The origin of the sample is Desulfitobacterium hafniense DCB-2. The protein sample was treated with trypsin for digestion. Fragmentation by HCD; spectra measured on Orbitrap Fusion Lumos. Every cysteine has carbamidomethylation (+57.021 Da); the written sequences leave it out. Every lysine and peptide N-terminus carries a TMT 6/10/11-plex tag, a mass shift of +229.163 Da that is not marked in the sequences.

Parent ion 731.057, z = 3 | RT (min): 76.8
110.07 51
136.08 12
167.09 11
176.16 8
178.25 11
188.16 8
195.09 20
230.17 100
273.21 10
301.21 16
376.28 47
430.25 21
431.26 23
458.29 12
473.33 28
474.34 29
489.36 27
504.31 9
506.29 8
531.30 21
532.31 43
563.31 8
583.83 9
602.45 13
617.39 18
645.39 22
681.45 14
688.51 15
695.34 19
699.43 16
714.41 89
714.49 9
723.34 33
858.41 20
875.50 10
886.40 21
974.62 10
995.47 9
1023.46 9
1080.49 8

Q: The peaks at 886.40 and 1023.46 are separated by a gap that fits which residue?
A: Observed 137.06, residue mass 137.06, matched to histidine (H).

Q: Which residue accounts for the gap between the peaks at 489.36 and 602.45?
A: The separation is 113.09, consistent with leucine or isoleucine (L/I) at residue mass 113.08.

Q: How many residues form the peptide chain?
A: A total of 15 residues.

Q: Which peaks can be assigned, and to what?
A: 110.07 -> immonium H, 136.08 -> immonium Y, 230.17 -> cleaved tag, 376.28 -> y1, 489.36 -> y2, 506.29 -> b2, 563.31 -> b3, 602.45 -> y3, 695.34 -> a4, 723.34 -> b4, 858.41 -> a5, 886.40 -> b5, 974.62 -> y7, 995.47 -> a6, 1023.46 -> b6, 1080.49 -> b7

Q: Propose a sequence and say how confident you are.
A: FEGCYHGHGDSLLIK (prob. 99%)

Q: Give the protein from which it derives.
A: Glutamate-1-semialdehyde 2,1-aminomutase (hemL, B8G2L6), residues 142 to 156.